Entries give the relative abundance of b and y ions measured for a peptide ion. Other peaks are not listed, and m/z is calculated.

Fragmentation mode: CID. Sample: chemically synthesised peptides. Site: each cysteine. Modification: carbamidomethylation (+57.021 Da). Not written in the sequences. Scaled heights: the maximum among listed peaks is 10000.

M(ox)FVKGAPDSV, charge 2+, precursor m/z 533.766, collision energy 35
205.118=800 <y2>
295.111=1000 <b2>
320.145=100 <y3>
374.197=200 <b7^2>
386.714=200 <y8^2>
394.180=1899 <b3>
417.198=5200 <y4>
431.710=800 <b8^2>
460.248=300 <y9^2>
475.226=10000 <b9^2>
488.235=700 <y5>
522.274=3501 <b4>
545.257=400 <y6>
579.296=200 <b5>
650.333=6499 <b6>
673.352=1500 <y7>
747.386=200 <b7>
772.420=1500 <y8>
862.413=1600 <b8>
919.488=200 <y9>
949.445=1400 <b9>

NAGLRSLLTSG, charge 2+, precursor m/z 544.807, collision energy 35
163.071=900 <y2>
186.087=800 <b2>
243.109=800 <b3>
264.119=3301 <y3>
356.193=1100 <b4>
356.709=200 <b7^2>
377.203=1899 <y4>
413.251=600 <b8^2>
423.756=100 <y8^2>
452.267=600 <y9^2>
463.775=5400 <b9^2>
487.785=500 <y10^2>
490.287=800 <y5>
507.291=3999 <b10^2>
512.294=1000 <b5>
577.319=500 <y6>
599.326=400 <b6>
712.410=5000 <b7>
733.420=3000 <y7>
825.494=10000 <b8>
846.504=600 <y8>
903.526=2800 <y9>
926.542=5200 <b9>

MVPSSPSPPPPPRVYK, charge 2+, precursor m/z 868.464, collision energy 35
477.282=200 <y8^2>
502.233=100 <b5>
525.808=900 <y9^2>
617.851=600 <y11^2>
661.367=600 <y12^2>
662.398=200 <y5>
686.318=200 <b7>
753.409=10000 <y14^2>
759.451=300 <y6>
795.411=200 <b15^2>
802.943=300 <y15^2>
856.504=500 <y7>
953.557=600 <y8>
1050.609=2300 <y9>
1137.641=200 <y10>
1234.694=1700 <y11>
1321.726=200 <y12>
1505.811=500 <y14>

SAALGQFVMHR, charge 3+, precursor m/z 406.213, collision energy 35
159.076=1400 <b2>
230.114=700 <b3>
343.198=600 <b4>
400.219=500 <b5>
437.721=2600 <y7^2>
443.218=200 <y3>
494.263=1899 <y8^2>
529.782=10000 <y9^2>
565.300=600 <y10^2>

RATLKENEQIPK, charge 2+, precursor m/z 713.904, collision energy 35
244.166=2600 <y2>
329.193=200 <b3>
357.250=400 <y3>
442.277=800 <b4>
471.754=100 <b8^2>
485.308=500 <y4>
535.783=400 <b9^2>
570.372=900 <b5>
592.325=2000 <b10^2>
614.351=300 <y5>
635.854=200 <y11^2>
640.852=400 <b11^2>
699.415=700 <b6>
728.394=400 <y6>
813.458=400 <b7>
857.436=200 <y7>
942.500=1400 <b8>
985.531=200 <y8>
1070.559=1000 <b9>
1183.643=10000 <b10>
1270.700=100 <y11>
1280.696=100 <b11>

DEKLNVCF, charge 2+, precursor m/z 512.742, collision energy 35
166.086=4099 <y1>
243.632=200 <b4^2>
245.077=1600 <b2>
326.117=10000 <y2>
350.187=600 <b6^2>
373.172=1000 <b3>
390.707=100 <y6^2>
425.185=3101 <y3>
430.203=9600 <b7^2>
455.229=900 <y7^2>
486.256=1700 <b4>
539.228=1200 <y4>
600.299=3201 <b5>
652.312=1200 <y5>
699.367=9102 <b6>
780.407=2900 <y6>
859.398=9302 <b7>

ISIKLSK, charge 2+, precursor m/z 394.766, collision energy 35
147.113=952 <y1>
201.123=3491 <b2>
234.145=793 <y2>
294.708=1111 <y5^2>
321.713=317 <b6^2>
338.224=5557 <y6^2>
347.229=1270 <y3>
442.302=635 <b4>
475.324=2539 <y4>
555.386=476 <b5>
588.408=9839 <y5>
642.419=1587 <b6>
675.440=10000 <y6>

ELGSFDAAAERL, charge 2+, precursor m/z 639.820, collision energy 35
243.134=600 <b2>
288.203=2900 <y2>
300.155=100 <b3>
315.682=200 <y6^2>
373.196=100 <y7^2>
387.187=500 <b4>
417.246=4500 <y3>
446.730=600 <y8^2>
488.283=10000 <y4>
490.246=500 <y9^2>
518.757=1400 <y10^2>
534.256=700 <b5>
559.320=7598 <y5>
574.273=7300 <b11^2>
575.299=4600 <y11^2>
630.357=9800 <y6>
649.283=200 <b6>
720.320=800 <b7>
745.384=8501 <y7>
791.357=1400 <b8>
862.394=700 <b9>
892.452=5000 <y8>
979.484=1000 <y9>
991.437=800 <b10>
1036.506=5000 <y10>
1147.538=200 <b11>
1149.590=100 <y11>

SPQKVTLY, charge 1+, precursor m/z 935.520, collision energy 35
295.165=100 <y2>
441.246=700 <b4>
540.314=2500 <b5>
623.376=1300 <y5>
641.362=1500 <b6>
751.435=400 <y6>
754.446=10000 <b7>

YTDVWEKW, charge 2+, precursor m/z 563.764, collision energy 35
205.097=4038 <y1>
265.118=3076 <b2>
333.192=2307 <y2>
380.145=2500 <b3>
431.708=385 <y6^2>
461.719=3269 <b7^2>
462.235=3845 <y3>
479.214=3269 <b4>
482.232=385 <y7^2>
648.314=9424 <y4>
665.293=1731 <b5>
747.382=2115 <y5>
794.336=2500 <b6>
862.409=10000 <y6>
922.430=4614 <b7>
963.457=961 <y7>

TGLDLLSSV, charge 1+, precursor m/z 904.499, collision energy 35
272.160=100 <b3>
387.187=1899 <b4>
405.234=200 <y4>
500.271=3799 <b5>
518.318=600 <y5>
613.356=10000 <b6>
633.345=300 <y6>
700.388=3899 <b7>
746.429=200 <y7>
787.420=6299 <b8>

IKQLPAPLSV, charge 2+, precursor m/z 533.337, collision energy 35
205.118=600 <y2>
242.186=500 <b2>
370.245=1000 <b3>
374.739=100 <b7^2>
415.255=3701 <y4>
431.281=300 <b8^2>
474.797=2400 <b9^2>
476.795=100 <y9^2>
483.329=9102 <b4>
486.292=1100 <y5>
580.382=800 <b5>
583.345=10000 <y6>
651.419=3301 <b6>
696.429=700 <y7>
748.472=100 <b7>
824.488=1300 <y8>
861.556=2000 <b8>
948.588=200 <b9>
952.583=100 <y9>

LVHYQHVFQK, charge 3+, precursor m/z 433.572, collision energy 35
147.113=200 <y1>
213.160=700 <b2>
261.158=100 <y4^2>
329.687=300 <y5^2>
350.219=600 <b3>
389.703=1300 <b6^2>
422.240=2500 <y3>
439.238=100 <b7^2>
475.248=1200 <y7^2>
513.282=300 <b4>
521.308=800 <y4>
543.778=10000 <y8^2>
576.801=700 <b9^2>
593.312=1000 <y9^2>
641.341=200 <b5>
658.367=200 <y5>
786.426=100 <y6>

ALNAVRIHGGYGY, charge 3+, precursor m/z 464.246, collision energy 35
182.081=500 <y1>
185.128=300 <b2>
239.103=300 <y2>
546.783=200 <y10^2>
576.817=1801 <b11^2>
603.804=8799 <y11^2>
605.328=10000 <b12^2>
660.346=200 <y12^2>